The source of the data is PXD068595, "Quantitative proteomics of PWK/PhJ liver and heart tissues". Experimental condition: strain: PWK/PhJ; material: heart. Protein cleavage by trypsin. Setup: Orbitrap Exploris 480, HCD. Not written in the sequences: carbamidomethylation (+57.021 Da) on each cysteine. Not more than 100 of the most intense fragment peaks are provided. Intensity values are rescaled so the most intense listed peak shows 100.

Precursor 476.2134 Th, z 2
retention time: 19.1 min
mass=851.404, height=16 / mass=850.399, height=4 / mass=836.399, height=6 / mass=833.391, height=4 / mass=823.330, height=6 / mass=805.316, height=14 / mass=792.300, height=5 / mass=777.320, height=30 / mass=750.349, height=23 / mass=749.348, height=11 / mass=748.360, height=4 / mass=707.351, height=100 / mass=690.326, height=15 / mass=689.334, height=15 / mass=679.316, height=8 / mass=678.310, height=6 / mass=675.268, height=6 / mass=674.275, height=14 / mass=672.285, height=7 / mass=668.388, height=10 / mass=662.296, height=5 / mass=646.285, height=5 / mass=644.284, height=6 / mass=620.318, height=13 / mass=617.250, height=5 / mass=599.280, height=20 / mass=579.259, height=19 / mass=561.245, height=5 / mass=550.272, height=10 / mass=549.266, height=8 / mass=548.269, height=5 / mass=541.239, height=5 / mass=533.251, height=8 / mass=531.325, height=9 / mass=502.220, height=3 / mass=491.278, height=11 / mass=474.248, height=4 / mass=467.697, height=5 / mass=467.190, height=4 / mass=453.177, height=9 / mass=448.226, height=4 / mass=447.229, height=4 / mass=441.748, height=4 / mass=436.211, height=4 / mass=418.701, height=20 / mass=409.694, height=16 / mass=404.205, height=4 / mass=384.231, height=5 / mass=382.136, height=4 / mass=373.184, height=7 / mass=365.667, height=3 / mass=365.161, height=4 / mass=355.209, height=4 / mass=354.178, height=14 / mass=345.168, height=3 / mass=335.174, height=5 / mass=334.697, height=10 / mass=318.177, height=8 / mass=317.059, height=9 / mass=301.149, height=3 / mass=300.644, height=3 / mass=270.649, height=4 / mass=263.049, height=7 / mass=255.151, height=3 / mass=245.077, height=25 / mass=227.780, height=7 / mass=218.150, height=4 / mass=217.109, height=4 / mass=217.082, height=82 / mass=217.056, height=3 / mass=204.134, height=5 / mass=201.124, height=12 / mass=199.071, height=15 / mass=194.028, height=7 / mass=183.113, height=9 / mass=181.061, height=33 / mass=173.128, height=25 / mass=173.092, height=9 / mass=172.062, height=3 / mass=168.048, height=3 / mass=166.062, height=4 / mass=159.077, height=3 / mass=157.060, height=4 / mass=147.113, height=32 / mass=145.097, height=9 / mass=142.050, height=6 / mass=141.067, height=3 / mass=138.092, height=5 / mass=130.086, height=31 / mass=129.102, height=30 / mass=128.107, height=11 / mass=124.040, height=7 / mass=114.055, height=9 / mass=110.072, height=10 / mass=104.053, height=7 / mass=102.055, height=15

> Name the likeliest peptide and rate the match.
DESERGMK, probability 99%

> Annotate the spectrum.
102.06 = E immonium, 104.05 = M immonium, 129.10 = y1-H2O+, 130.09 = y1-NH3+, 147.11 = y1+, 217.08 = a2+, 245.08 = b2+, 335.17 = y3+, 345.17 = int. RGM, 354.18 = y6++, 373.18 = int. SER, 409.69 = y7-H2O++, 418.70 = y7++, 467.70 = p-NH3++, 474.25 = y4-NH3+, 491.28 = y4+, 617.25 = b5+, 620.32 = y5+, 674.28 = b6+, 689.33 = y6-H2O+, 690.33 = y6-NH3+, 707.35 = y6+, 777.32 = a7+, 805.32 = b7+, 836.40 = y7+

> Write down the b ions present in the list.
b2, b5, b6 and b7.

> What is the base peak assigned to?
Peak at m/z 707.351, assigned y6+: the last 6 residues (SERGMK), charge 1+.

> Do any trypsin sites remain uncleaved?
Count: 1. Location: after R5.

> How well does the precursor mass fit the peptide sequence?
The computed m/z is 476.2136; the error is therefore -0.5 ppm.